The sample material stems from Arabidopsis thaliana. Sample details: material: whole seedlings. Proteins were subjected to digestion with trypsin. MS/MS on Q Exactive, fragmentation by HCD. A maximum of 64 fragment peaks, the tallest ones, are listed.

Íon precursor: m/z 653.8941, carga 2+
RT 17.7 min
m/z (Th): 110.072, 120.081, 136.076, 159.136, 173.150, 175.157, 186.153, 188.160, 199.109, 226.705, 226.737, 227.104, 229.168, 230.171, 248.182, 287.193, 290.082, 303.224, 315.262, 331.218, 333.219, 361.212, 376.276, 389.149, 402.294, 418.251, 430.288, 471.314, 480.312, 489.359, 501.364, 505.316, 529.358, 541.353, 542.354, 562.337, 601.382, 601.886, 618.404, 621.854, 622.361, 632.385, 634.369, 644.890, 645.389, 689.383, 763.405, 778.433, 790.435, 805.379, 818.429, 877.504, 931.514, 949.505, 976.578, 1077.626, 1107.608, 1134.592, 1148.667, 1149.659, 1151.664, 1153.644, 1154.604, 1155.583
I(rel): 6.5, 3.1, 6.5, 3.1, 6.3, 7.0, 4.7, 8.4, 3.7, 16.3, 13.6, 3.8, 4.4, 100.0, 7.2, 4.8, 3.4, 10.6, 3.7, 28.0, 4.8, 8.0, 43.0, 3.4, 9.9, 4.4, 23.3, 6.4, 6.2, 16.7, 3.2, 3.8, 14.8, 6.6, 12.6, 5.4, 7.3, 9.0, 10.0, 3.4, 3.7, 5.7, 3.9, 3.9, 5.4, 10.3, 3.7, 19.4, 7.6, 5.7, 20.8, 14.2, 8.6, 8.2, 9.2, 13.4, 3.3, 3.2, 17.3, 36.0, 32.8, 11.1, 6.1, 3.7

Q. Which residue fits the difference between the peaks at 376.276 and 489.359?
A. Observed 113.083, residue mass 113.084, matched to leucine or isoleucine (L/I).

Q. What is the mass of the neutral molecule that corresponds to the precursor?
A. Take the m/z, subtract 1.00728, multiply what remains by 2, and you get 1305.774 Da.

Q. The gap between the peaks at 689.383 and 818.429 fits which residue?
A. It works out to 129.046, which fits glutamate (E) (residue mass 129.043).

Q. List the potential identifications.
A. {"(tmt)-TVVC(cam)EIK(tmt)": "fairly high, 90%"}

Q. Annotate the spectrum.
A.
230.17,tag ion
376.28,y1
331.22,b1
430.29,b2
818.43,b5
778.43,y4
489.36,y2
529.36,b3
877.50,y5
303.22,a1
689.38,b4
618.40,y3
402.29,a2
976.58,y6
931.51,b6
790.44,a5
601.38,y3-NH3
645.39,precursor-NH3²⁺
644.89,precursor-H2O²⁺
389.15,int(VC(cam)E)
501.36,a3

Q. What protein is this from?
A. Protein BOBBER 1 (BOB1, Q9LV09), residues 170 to 176; number of other genes with the same peptide: 1.